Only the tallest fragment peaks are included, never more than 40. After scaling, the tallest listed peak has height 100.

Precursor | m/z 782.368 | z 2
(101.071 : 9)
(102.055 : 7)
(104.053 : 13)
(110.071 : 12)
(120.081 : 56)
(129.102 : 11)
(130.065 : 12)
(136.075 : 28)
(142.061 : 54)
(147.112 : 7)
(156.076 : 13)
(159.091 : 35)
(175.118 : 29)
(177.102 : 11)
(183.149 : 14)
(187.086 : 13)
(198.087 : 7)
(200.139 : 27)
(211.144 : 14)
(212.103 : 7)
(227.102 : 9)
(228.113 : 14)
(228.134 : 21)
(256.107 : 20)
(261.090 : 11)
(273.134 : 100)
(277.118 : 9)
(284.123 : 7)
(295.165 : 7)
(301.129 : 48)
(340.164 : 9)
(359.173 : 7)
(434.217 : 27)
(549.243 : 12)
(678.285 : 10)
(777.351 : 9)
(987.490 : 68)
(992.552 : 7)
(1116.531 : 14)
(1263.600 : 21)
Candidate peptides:
  (cam)-GWFEPLVEDMQR (0.65)
  other (0.35)
Peak annotations:
a2: 273.13
y8: 987.49
imm. F: 120.08
b2: 301.13
imm. W: 159.09
y1: 175.12
y3: 434.22
y10: 1263.60
internal PL: 211.14
internal PL-CO: 183.15
y9: 1116.53
imm. M: 104.05
y4: 549.24
y5: 678.29
imm. Q: 101.07
internal FE: 277.12
internal EP: 227.10
y6: 777.35
imm. E: 102.06

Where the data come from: Taxon: Rattus norvegicus. The sample: method: nanoLC-MS/MS, data-dependent acquisition, label-free. Proteins were subjected to digestion with trypsin.